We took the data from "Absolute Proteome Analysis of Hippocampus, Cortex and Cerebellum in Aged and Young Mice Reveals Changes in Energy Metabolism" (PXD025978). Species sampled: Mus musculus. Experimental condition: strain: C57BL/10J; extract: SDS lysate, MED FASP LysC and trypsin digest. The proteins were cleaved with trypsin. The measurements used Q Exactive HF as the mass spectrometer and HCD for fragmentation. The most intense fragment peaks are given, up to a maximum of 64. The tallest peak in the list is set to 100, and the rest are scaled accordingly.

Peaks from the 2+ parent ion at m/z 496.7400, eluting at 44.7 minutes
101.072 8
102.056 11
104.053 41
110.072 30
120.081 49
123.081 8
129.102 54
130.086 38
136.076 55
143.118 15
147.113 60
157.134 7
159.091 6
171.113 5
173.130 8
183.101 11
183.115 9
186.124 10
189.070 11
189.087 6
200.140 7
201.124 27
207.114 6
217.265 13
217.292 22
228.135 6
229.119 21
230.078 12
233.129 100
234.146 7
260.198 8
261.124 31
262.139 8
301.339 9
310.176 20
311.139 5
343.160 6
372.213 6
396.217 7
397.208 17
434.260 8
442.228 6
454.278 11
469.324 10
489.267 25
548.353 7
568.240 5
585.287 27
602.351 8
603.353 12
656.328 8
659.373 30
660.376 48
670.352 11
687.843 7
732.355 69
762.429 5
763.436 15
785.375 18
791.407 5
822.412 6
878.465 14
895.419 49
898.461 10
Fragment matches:
147.113  y1 +K
310.176  y2 +Y
397.208  y3 +S
585.287  y5 +ST
732.355  y6 +F
895.419  y7 +Y
261.124  b2 +PY
129.102  y1-H2O
130.086  y1-NH3
233.129  a2
189.087  int ST
311.139  int YF
120.081  imm. F
136.076  imm. Y
Proposed peptide: PYFSTSYK [very high]
Calculated monoisotopic mass: 991.4651 Da; Explained intensity: 48%; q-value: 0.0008; Protein: Neurofilament light polypeptide (Nefl, P08551); Residues: 8-15; Protein's organism: Mus musculus; Measured neutral mass: 991.465 Da; Termini: one end was not made by the enzyme